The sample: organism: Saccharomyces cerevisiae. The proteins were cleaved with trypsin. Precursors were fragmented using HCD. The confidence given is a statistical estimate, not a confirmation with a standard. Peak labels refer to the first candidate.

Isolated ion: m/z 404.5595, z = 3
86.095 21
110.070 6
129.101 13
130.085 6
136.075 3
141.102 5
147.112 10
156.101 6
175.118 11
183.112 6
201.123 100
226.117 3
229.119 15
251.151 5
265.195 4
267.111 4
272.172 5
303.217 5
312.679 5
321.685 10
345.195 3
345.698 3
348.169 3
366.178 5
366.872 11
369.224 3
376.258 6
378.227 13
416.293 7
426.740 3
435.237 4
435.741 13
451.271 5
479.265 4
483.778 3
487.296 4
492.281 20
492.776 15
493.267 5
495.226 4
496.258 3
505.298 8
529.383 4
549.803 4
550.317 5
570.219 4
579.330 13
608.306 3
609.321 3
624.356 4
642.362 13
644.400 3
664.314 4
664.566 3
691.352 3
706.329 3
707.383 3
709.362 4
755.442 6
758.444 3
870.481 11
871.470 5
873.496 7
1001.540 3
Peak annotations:
mz,ion
86.095,Imm-L/I
110.070,Imm-H
130.085,y1-17
147.112,y1
201.123,a2
229.119,b2
251.151,IH internal
267.111,HE internal
312.679,y5-18^2
321.685,y5^2
366.178,DIH internal
369.224,y6-18^2
376.258,y3
378.227,y6^2
426.740,y7-18^2
435.741,y7^2
479.265,IDIH internal
483.778,y8-17^2
487.296,y4-18
492.281,y8^2
495.226,DIHE internal
496.258,HETK internal
505.298,y4
624.356,y5-18
642.362,y5
707.383,b6
755.442,y6
870.481,y7
Call: DIIDIHETKK
Match probability: 99%
Modifications: none
Matched intensity: 62%
Cleavages seen: 7 of 9
Observed mass: 1210.657 Da
Order not shown by the fragments: D1-I2, T8-K9